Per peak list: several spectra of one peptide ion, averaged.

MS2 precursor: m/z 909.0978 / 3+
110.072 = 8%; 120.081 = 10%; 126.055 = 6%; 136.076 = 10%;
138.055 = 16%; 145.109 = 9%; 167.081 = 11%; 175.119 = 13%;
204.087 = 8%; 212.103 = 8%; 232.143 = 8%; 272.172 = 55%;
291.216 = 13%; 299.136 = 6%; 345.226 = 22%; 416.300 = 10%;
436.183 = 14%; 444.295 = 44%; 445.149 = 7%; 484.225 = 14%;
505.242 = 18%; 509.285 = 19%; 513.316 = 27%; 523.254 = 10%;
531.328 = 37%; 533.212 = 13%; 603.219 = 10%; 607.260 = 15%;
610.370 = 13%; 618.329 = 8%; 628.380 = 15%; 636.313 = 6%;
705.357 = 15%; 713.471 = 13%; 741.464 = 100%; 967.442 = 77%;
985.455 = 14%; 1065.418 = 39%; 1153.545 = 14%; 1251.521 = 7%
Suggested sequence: [iTRAQ4plex]-SLVSPIPS[Phospho]PTGTISVPNSC[Carbamidomethyl]PAS[Phospho]PR, moderate, 80%; alternatively [iTRAQ4plex]-SLVSPIPSPT[Phospho]GTISVPNSC[Carbamidomethyl]PAS[Phospho]PR, very low, 5%
The peaks do not settle the modification site.
Peak annotations (top candidate):
- 145.109: whole tag
- 175.119: y1
- 212.103: internal PN
- 232.143: b1
- 272.172: y2
- 299.136: internal PNS
- 345.226: b2
- 416.300: a3
- 444.295: b3
- 484.225: y9-H3PO4++
- 509.285: y5-H3PO4
- 513.316: b4-H2O
- 531.328: b4
- 533.212: y9++
- 607.260: y5
- 610.370: b5-H2O
- 628.380: b5
- 713.471: a6
- 741.464: b6
- 967.442: y9-H3PO4
- 1065.418: y9
- 1153.545: y11-H3PO4
- 1251.521: y11

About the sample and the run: Material from Mus musculus was analysed. The fragments were produced by HCD.